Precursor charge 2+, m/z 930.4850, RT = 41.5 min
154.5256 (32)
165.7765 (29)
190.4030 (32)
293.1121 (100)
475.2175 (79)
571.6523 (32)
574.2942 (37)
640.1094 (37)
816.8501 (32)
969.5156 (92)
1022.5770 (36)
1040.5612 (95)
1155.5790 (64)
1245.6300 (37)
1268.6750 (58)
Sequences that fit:
1) YEVTVIDAPGHRDFIK: 90%
PTMs: none | Monoisotopic mass: 1858.9577 Da | Mass error: -1.2 ppm | Organism: Aspergillus brasiliensis | Neutral mass: 1858.955 Da | Residues whose order the peaks leave open: Y1-E2, V3-V5, P9-K16
Explained peaks: y8 969.5156, y9 1040.5612, y10 1155.5790, y11 1268.6750, b2 293.1121, b4-H2O 475.2175, b5-H2O 574.2942

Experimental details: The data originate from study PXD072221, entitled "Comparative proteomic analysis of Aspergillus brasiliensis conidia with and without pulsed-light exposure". Sample species: Aspergillus brasiliensis CBS 101740. Experimental condition: strain: CBS 101740; material: conidia; treatment: untreated control; dose: 0 J/cm2. The proteins had been digested by trypsin. These spectra were measured on Q Exactive HF.